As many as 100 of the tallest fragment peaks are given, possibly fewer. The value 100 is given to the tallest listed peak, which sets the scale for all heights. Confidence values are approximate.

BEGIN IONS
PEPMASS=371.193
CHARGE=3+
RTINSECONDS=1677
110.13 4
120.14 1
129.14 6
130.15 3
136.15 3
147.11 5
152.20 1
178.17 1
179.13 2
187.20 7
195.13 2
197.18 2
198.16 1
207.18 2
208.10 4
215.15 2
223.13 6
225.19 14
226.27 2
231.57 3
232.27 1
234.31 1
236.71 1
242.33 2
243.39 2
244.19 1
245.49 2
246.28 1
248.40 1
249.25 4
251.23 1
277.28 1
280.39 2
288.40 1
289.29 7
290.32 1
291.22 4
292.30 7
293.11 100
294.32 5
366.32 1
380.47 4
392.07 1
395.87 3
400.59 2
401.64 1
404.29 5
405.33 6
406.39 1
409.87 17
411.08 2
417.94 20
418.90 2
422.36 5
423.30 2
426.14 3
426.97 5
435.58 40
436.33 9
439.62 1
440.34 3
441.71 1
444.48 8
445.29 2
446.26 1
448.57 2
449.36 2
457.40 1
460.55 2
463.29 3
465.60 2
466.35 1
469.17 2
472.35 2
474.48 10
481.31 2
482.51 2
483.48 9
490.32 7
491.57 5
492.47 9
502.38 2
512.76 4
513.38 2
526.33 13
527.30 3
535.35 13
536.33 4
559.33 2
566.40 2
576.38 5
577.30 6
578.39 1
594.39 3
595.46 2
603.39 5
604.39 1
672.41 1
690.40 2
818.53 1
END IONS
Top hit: SHQSHLQFK
Confidence in the match: firm, 99%
Calculated mass: 1110.5570 Da
Intensity explained: 33%
Bond coverage: 7 of 8
Precursor neutral mass: 1110.557 Da
Residues whose order the peaks leave open: S1-H2
Labelled peaks: 110.13 [Imm-H]; 129.14 [y1-H2O]; 147.11 [y1]; 207.18 [b2-H2O]; 225.19 [b2]; 289.29 [b5^2]; 380.47 [y6^2]; 404.29 [y3-H2O]; 409.87 [b7^2]; 422.36 [y3]; 423.30 [y3 iso1]; 435.58 [y7-H2O^2]; 440.34 [b4]; 444.48 [y7^2]; 474.48 [b8-H2O^2]; 483.48 [b8^2]; 535.35 [y4]; 536.33 [y4 iso1]; 577.30 [b5]; 578.39 [b5 iso1]

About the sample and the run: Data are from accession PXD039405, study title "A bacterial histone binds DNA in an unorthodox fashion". The study tests whether the histone-fold protein Bd0055 is an abundant chromatin component in the predatory bacterium Bdellovibrio bacteriovorus. Label-free proteomics was done on whole cell extracts of attack-phase cells and on sucrose-gradient fractions (soluble top fraction versus nucleoid fraction) to measure protein abundance and nucleoid enrichment. This deposit holds whole cell extract runs and top-fraction runs, each in duplicate. Experimental condition: organism: Bdellovibrio bacteriovorus; material: cells; extract: sucrose gradient top fraction (soluble cytosolic proteins); method: LTQ Orbitrap Velos, CID, 120 min stepped gradient. Enzymatic digestion was performed using trypsin. Which fragmentation method? CID. The fragment scans are low resolution (about ±0.5 m/z).